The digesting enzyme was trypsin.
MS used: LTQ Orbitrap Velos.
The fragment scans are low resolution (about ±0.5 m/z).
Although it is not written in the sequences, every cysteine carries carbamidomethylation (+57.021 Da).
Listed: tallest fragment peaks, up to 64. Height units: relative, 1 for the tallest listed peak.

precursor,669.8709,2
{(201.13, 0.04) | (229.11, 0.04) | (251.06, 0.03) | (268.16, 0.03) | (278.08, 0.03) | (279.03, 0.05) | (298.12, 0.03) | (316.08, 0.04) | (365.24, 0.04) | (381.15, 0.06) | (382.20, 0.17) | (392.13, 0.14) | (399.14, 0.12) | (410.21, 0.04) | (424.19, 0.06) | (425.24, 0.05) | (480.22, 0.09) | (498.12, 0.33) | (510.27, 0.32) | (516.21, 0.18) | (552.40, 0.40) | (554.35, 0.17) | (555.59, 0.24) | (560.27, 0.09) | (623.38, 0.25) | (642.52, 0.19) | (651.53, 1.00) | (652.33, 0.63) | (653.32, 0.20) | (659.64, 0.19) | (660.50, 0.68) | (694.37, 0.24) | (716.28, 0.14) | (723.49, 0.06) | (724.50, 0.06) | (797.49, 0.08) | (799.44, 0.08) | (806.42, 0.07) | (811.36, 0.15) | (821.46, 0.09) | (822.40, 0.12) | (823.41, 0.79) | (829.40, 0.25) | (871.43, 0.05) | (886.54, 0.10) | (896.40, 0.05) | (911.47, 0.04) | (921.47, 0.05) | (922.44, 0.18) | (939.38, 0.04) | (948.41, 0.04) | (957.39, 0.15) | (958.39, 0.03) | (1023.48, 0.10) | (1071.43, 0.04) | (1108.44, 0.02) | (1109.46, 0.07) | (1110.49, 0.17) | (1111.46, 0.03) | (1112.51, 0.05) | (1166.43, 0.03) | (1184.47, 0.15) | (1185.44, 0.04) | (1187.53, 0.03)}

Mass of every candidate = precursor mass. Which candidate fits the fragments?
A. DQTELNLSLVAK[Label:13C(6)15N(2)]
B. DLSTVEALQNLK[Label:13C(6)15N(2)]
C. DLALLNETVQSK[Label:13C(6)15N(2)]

B, that is, DLSTVEALQNLK[Label:13C(6)15N(2)]. Matches (b and y ions) = 2 for A, 18 for B and 4 for C.

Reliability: almost certain, 99%
Marked peaks:
201.13	a2+
229.11	b2+
251.06	y2-NH3+
268.16	y2+
298.12	b3-H2O+
316.08	b3+
365.24	y3-NH3+
382.20	y3+
399.14	b4-H2O+
498.12	b5-H2O+
510.27	y4+
516.21	b5+
623.38	y5+
660.50	parent-H2O++
694.37	y6+
716.28	b7+
806.42	y7-NH3+
811.36	b8-H2O+
823.41	y7+
829.40	b8+
922.44	y8+
939.38	b9-H2O+
957.39	b9+
958.39	b9+ iso1
1023.48	y9+
1071.43	b10+
1110.49	y10+
1111.46	y10+ iso1
1184.47	b11+
1185.44	b11+ iso1